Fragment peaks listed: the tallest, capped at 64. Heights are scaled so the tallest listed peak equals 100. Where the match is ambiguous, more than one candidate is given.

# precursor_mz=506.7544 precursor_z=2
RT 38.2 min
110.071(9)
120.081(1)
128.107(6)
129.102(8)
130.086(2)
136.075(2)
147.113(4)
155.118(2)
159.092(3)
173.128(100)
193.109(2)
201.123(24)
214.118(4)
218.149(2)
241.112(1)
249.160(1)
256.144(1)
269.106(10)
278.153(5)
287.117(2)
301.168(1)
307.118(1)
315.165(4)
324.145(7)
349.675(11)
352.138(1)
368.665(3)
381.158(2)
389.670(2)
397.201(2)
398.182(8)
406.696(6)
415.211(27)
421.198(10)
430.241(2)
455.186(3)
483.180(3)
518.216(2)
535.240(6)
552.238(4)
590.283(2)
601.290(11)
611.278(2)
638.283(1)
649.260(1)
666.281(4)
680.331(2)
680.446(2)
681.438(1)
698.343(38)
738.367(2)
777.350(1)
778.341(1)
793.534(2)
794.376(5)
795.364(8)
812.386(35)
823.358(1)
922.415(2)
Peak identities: 147.113 y1 +K; 278.153 y2 +M; 415.211 y3 +H; 601.290 y4 +W; 698.343 y5 +P; 349.675 y5^2; 812.386 y6 +N; 406.696 y6^2; 201.123 b2 +TV; 315.165 b3 +N; 129.102 y1-H2O; 130.086 y1-NH3; 397.201 y3-H2O; 398.182 y3-NH3; 795.364 y6-NH3; 173.128 a2; 214.118 internal VN; 241.112 internal HM-CO; 269.106 internal HM; 324.145 internal WH; 421.198 internal PWH; 455.186 internal WHM; 535.240 internal NPWH; 552.238 internal PWHM; 110.071 imm(H); 159.092 imm(W)
Peptide: TVNPWHMK, probability 0.99
Theoretical neutral mass: 1011.4960 Da
Precursor error: -1.8 ppm
Explained intensity: 84%
Bonds covered: 6 of 7
Protein's organism: Homo sapiens

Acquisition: Sample from Homo sapiens. Fragmentation used: HCD.